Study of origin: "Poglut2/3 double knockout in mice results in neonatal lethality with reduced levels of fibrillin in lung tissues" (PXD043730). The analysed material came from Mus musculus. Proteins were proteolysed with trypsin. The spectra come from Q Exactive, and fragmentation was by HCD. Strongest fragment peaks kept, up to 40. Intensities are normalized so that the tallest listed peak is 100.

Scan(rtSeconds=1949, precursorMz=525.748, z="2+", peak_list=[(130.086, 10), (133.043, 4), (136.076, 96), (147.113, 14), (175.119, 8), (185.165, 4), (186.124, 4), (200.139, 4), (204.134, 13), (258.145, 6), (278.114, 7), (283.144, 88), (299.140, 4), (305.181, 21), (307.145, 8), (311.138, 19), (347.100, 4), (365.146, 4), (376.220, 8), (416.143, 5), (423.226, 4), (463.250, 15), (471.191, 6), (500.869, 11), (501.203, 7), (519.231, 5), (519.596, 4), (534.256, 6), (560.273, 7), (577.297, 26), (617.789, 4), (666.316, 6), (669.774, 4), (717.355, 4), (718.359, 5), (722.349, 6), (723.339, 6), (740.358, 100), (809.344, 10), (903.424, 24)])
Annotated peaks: 147.113 [y1 +K]; 204.134 [y2 +G]; 305.181 [y3 +T]; 376.220 [y4 +A]; 463.250 [y5 +S]; 577.297 [y6 +N]; 740.358 [y7 +Y]; 903.424 [y8 +Y]; 311.138 [b2 +FY]; 130.086 [y1-17]; 186.124 [y2-18]; 560.273 [y6-17]; 722.349 [y7-18]; 723.339 [y7-17]; 283.144 [a2]; 278.114 [internal YN]; 365.146 [internal YNS]; 136.076 [imm. Y]
Possible sequences: {"FYYNSATGK": "99%"}
Elemental formula: C49H67N11O15 | Explained intensity: 79% | Bonds covered: 8 of 8 | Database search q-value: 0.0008 | Organism: Mus musculus | Neutral mass: 1049.481 Da | Stretches of unproven order: none